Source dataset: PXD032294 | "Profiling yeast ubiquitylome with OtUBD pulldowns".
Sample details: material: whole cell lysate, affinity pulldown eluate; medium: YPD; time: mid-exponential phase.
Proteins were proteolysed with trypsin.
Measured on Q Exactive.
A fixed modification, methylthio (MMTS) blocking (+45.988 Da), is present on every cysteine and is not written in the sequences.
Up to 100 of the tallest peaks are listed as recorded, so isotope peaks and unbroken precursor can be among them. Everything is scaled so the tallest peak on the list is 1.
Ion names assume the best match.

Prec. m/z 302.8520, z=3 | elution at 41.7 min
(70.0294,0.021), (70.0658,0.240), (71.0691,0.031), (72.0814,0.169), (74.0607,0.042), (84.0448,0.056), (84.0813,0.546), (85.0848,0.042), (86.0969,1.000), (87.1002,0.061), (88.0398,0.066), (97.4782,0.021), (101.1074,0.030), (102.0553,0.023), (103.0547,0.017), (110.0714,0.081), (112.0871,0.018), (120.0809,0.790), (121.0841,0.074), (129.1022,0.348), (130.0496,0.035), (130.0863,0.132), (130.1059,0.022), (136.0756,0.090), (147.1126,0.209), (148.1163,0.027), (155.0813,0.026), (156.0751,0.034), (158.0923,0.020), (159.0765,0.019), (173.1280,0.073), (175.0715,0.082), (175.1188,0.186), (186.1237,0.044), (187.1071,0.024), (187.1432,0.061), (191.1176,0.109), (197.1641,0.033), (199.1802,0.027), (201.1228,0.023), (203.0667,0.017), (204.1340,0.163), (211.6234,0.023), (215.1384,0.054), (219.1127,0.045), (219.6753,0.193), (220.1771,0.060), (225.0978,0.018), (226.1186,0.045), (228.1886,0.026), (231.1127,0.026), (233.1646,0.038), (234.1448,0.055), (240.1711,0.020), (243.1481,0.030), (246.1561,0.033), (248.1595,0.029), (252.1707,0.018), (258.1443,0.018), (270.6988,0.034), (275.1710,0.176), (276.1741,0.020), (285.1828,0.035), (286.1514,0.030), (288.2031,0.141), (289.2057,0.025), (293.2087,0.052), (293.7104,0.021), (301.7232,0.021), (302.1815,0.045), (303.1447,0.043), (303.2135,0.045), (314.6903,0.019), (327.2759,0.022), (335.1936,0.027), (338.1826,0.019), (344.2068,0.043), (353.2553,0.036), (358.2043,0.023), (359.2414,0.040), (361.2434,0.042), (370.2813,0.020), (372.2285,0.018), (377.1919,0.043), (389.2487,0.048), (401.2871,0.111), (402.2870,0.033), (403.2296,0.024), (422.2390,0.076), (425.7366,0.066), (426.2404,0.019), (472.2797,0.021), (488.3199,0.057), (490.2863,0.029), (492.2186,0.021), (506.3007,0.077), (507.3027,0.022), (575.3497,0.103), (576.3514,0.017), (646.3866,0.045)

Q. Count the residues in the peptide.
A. Its length is 8 residues.

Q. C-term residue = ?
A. Lysine (K)

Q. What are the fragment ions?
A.
147.1126 → y1
74.0607 → y1²⁺
389.2487 → y3
488.3199 → y4
575.3497 → y5
646.3866 → y6
129.1022 → y1-H2O
130.0863 → y1-NH3
314.6903 → y6-H2O²⁺
243.1481 → b2-H2O
233.1646 → a2
258.1443 → internal ASV
72.0814 → V immonium
84.0813 → K-NH3 immonium
86.0969 → L/I immonium
101.1074 → K immonium
120.0809 → F immonium
85.0848 → K-NH3 immonium iso1
87.1002 → L/I immonium iso1
121.0841 → F immonium iso1
130.1059 → y1-H2O iso1
148.1163 → y1 iso1
576.3514 → y5 iso1

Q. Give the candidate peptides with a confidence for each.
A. {"LFASVNKK": 0.99}

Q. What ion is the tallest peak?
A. m/z 86.0969, ion L/I immonium, the immonium ion of leucine or isoleucine.

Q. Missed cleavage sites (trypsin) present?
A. 1: after K7.